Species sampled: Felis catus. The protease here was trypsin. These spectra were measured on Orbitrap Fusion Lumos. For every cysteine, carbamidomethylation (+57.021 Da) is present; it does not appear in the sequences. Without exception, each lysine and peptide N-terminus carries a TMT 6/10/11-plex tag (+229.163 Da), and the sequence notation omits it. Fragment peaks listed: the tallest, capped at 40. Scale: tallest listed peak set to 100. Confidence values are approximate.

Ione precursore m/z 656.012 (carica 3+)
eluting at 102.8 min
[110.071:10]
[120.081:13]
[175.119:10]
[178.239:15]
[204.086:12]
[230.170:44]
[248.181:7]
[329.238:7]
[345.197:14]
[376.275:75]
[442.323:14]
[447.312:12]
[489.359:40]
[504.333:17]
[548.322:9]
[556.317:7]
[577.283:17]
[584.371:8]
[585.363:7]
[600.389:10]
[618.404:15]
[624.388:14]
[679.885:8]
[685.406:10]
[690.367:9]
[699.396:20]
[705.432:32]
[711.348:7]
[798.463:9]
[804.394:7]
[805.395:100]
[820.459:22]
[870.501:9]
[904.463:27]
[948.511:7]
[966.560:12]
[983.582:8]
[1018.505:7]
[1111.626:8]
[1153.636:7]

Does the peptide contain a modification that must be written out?
No modification to report.

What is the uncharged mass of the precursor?
1965.014 Da. Working: subtract the proton mass 1.00728 from the m/z, then multiply by 3.

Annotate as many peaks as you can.
230.170 → cleaved tag
376.275 → y1+
489.359 → y2+
577.283 → b3+
600.389 → y3-H2O+
618.404 → y3+
690.367 → b4+
705.432 → y4+
805.395 → b5+
820.459 → y5+
904.463 → b6+
948.511 → y6+
1018.505 → b7+

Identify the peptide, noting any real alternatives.
MESLDVNQDSELK
Confidence: 99%

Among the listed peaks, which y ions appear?
y1, y2, y3, y4, y5 and y6.

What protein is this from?
S100/CaBP-9k-type calcium binding subdomain domain-containing protein (FKBP1B, A0ABI7WVN8), residues 189 to 201.

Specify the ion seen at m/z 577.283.
The peak at m/z 577.283 belongs to b3+, i.e. the first 3 residues (MES), charge 1+.